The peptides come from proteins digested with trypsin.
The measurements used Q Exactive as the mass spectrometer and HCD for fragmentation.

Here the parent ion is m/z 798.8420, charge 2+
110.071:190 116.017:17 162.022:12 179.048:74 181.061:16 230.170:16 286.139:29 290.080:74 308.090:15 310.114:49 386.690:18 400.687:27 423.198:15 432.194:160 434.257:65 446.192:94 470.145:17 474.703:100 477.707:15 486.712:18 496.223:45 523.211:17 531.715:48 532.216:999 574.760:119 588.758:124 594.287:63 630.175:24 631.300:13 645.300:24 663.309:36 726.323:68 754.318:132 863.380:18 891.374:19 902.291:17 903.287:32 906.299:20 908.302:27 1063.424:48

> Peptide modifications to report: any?
The answer is yes: a TMTpro tag on the N-terminus, carbamidomethylation on C2, carbamidomethylation on C3 and carbamidomethylation on C10.

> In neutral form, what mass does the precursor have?
1595.669 Da, the result of (m/z minus 1.00728) times 2.

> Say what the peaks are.
| m/z | ion |
|---|---|
| 110.071 | Imm-H |
| 179.048 | y1+ |
| 286.139 | internal-GDL |
| 290.080 | y2-H2O+ |
| 308.090 | y2+ |
| 310.114 | internal-HGD |
| 423.198 | internal-HGDL |
| 434.257 | b1+ |
| 470.145 | internal-C(+57.02)HGD |
| 474.703 | b5++ |
| 523.211 | b6-H2O++ |
| 532.216 | b6++ |
| 588.758 | b7++ |
| 594.287 | b2+ |
| 645.300 | b8++ |
| 726.323 | a3+ |
| 754.318 | b3+ |
| 863.380 | a4+ |
| 891.374 | b4+ |
| 1063.424 | b6+ |

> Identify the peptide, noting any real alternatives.
(+304.21)-EC(+57.02)C(+57.02)HGDLLEC(+57.02)
Conf.: confident

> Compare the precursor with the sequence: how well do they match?
Calc. m/z 798.8424, error -0.5 ppm.

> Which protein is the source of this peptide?
Albumin (ALB, P02768), residues 268 to 277 (not unique: other genes encoding it, 1).